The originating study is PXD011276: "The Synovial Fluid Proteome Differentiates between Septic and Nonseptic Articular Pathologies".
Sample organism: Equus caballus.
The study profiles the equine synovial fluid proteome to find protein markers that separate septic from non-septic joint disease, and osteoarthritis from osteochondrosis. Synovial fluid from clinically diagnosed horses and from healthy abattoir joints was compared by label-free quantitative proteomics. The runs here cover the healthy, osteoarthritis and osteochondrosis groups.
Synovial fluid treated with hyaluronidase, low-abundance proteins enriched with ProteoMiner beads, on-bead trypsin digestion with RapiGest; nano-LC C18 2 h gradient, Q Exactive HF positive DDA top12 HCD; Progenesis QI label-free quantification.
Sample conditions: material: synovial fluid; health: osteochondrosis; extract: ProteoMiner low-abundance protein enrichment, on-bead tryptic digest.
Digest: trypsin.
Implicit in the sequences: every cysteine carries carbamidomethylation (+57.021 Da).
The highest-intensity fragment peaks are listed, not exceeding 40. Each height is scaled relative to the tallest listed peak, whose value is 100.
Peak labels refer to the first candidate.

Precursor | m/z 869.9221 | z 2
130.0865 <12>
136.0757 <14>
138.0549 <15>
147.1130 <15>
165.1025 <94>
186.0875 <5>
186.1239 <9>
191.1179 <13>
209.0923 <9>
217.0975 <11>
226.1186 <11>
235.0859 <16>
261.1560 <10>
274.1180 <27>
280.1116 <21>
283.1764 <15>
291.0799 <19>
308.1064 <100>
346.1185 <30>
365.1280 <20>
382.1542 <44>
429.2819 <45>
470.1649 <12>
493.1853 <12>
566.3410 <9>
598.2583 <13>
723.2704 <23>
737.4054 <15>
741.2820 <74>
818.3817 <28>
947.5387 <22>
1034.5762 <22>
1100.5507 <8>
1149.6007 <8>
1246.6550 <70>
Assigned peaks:
* 147.1130 = y1
* 429.2819 = y4
* 566.3410 = y5
* 737.4054 = y7
* 947.5387 = y9
* 1034.5762 = y10
* 1149.6007 = y11
* 1246.6550 = y12
* 308.1064 = b2
* 365.1280 = b3
* 493.1853 = b4
* 130.0865 = y1-17
* 280.1116 = a2
* 186.0875 = int(GQ)
* 186.1239 = int(GK)
* 226.1186 = int(QP)
* 283.1764 = int(PGK)
* 346.1185 = int(CGQ)
Interpretation: FCGQPDSPLGNHPGKK
Posterior probability: 99%
Modifications: only the fixed ones
Precursor error: +2.3 ppm
Intensity explained: 51%
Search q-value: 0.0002
Measured neutral mass: 1737.830 Da
Order not fixed by the main ion series: F1-C2, P8-L9, G10-N11, P13-K15